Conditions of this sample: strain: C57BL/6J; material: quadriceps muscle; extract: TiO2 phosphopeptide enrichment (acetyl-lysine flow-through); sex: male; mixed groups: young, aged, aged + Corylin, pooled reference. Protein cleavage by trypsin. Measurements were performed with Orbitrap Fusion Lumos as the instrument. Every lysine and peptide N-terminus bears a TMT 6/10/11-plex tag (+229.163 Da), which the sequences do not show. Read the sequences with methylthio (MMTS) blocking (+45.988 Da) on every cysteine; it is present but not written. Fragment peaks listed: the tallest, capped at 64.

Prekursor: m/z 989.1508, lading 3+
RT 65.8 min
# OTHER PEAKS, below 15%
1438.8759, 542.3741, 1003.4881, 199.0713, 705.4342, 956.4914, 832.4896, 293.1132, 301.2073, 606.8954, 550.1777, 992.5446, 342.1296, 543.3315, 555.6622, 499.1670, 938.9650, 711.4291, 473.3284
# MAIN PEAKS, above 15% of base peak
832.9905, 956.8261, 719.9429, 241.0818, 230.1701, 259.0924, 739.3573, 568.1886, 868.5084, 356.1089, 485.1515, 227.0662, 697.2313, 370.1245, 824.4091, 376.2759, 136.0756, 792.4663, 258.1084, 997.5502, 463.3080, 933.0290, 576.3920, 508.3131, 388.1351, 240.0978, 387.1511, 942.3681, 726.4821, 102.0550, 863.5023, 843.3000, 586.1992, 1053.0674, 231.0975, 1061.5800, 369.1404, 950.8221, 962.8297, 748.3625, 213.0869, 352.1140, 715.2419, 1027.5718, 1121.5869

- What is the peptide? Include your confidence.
  #1 AIEKDS[Phospho]CEDIGVEEASELSK (almost certain)

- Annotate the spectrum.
  - 230.1701: tag ion
- 739.3573: b9-98^2+
- 824.4091: b11-98^2+
- 376.2759: y1
- 792.4663: y5
- 463.3080: y2
- 576.3920: y3
- 508.3131: b5^2+
- 102.0550: Imm-E
- 863.5023: y6
- 1121.5869: y8
- 705.4342: y4
- 956.4914: p-98^3+
- 301.2073: b1
- 992.5446: y7
- 543.3315: b3

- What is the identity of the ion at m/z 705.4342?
  m/z 705.4342 = y4; the last 4 residues (ELSK), charge 1+.